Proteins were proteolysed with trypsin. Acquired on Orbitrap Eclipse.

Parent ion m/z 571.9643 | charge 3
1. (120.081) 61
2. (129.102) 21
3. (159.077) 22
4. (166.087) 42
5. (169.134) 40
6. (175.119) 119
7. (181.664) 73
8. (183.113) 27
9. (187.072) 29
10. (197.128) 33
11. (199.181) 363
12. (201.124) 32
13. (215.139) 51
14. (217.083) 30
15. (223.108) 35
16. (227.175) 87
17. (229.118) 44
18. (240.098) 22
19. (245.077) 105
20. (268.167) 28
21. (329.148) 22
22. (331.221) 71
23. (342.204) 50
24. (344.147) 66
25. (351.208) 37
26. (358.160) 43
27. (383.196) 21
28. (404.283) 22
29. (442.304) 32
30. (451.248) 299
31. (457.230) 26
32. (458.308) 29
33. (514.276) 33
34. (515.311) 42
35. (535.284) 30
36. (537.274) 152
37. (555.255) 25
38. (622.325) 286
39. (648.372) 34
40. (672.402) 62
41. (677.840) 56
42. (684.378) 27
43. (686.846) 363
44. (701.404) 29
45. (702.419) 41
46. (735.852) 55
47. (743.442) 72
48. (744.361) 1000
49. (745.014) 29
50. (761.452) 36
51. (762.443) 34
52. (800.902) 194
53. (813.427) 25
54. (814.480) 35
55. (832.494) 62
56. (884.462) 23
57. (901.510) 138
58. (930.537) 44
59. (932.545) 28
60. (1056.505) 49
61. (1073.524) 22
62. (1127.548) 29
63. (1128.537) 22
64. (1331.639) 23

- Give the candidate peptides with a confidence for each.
  * LLDEVAGDAEAVAERR - 99%

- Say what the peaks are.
  internal DA-CO 159.08
y1 175.12
internal DA 187.07
a2 199.18
internal LD-CO 201.12
internal DE-CO 217.08
b2 227.18
internal LD 229.12
internal DE 245.08
y2 331.22
b3 342.20
internal DEV 344.15
y6++ 351.21
internal LDE 358.16
y8++ 451.25
internal LDEV 457.23
y4-NH3 514.28
y10++ 537.27
y12++ 622.33
y13-H2O++ 677.84
y6-NH3 684.38
y13++ 686.85
y6 701.40
y14-NH3++ 735.85
y14++ 744.36
y15++ 800.90
y7-NH3 813.43
y8-NH3 884.46
y10-NH3 1056.51
y10 1073.52
y11-NH3 1127.55
Probably co-isolated: IPVALLTTTGR, 2+, precursor 571.35. Ions: y5 535.28, y6 648.37, y7 761.45, y8 832.49